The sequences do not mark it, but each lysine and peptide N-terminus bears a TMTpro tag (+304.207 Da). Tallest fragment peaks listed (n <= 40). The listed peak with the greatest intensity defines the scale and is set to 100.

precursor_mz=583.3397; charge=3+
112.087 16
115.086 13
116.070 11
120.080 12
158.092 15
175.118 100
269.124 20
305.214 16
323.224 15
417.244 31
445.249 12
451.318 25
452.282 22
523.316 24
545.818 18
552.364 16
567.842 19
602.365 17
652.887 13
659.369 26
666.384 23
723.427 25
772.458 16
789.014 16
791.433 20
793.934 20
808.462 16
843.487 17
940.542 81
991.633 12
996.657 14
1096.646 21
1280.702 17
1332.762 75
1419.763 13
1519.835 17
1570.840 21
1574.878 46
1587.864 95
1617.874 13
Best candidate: FAERPALLELER
Match probability: 99%
Monoisotopic mass: 1746.9953 Da; Precursor error: +1.1 ppm; Explained intensity: 45%; Bonds covered: 9 of 11; Protein match: Protein phosphatase 1 regulatory subunit 12C (Ppp1r12c, Q3UMT1); Taxon: Mus musculus; Measured neutral mass: 1746.997 Da
Marked peaks:
112.087 16 imm R-NH3
115.086 13 ?
116.070 11 ?
120.080 12 imm F
158.092 15 y1-NH3
175.118 100 y1
269.124 20 ?
305.214 16 tag ion
323.224 15 ?
417.244 31 y3
445.249 12 ?
451.318 25 ?
452.282 22 b1
523.316 24 b2
545.818 18 ?
552.364 16 ?
567.842 19 ?
602.365 17 ?
652.887 13 ?
659.369 26 y5
666.384 23 b9 2+
723.427 25 ?
772.458 16 y6
789.014 16 ?
791.433 20 b4-NH3
793.934 20 ?
808.462 16 b4
843.487 17 y7
940.542 81 y8
991.633 12 ?
996.657 14 ?
1096.646 21 y9
1280.702 17 ?
1332.762 75 ?
1419.763 13 ?
1519.835 17 ?
1570.840 21 ?
1574.878 46 ?
1587.864 95 ?
1617.874 13 ?

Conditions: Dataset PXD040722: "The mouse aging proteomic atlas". The sample was sourced from Mus musculus. Digest: trypsin. The experiment used Orbitrap Fusion Lumos as its mass spectrometer.